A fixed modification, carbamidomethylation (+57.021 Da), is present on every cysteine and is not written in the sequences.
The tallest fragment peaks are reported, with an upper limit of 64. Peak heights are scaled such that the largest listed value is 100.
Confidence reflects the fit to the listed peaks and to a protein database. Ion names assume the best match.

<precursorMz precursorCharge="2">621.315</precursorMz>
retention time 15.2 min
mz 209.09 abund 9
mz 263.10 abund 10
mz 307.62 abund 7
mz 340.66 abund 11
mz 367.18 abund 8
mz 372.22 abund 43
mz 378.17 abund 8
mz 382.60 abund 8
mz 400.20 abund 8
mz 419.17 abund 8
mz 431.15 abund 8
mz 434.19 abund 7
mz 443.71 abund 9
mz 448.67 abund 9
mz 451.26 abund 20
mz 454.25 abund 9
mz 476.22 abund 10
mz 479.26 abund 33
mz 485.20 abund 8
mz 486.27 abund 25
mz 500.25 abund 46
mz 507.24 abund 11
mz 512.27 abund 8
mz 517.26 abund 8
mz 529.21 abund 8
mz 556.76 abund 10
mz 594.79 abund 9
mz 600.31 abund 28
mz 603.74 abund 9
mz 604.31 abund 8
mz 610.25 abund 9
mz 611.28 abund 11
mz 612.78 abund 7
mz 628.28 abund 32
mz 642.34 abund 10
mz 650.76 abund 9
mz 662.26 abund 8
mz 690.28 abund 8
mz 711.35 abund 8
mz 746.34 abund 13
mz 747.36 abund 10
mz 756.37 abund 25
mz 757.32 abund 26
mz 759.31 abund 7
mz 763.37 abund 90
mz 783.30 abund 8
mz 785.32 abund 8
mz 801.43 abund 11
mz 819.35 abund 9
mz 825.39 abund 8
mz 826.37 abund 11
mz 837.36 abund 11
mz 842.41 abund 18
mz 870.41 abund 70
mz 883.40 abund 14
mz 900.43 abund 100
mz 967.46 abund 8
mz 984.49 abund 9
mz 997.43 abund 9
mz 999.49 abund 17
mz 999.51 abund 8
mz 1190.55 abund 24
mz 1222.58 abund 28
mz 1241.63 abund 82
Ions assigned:
y3 +PQK 372.22
y4 +N 486.27
y5 +N 600.31
y6 +Y 763.37
y7 +H 900.43
y8 +V 999.51
y8++ 500.25
b4 479.26
b6 +YN 756.37
b7 +N 870.41
b8 +P 967.46
y6-NH3 746.34
y7-NH3 883.40
a4 451.26
a7 842.41
VHY internal 400.20
HYNN internal 529.21
Hits:
* LEVHYNNPQK [0.99]
Theoretical neutral mass: 1240.6200 Da | Matched intensity: 49% | Cleavages seen: 7 of 9 | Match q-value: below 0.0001 | Neutral mass: 1240.615 Da | Residues whose order the peaks leave open: L1-E2, Q9-K10

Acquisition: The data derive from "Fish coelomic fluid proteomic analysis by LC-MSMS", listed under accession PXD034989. Digestion: trypsin. The mass spectrometer used for acquisition was timsTOF Pro.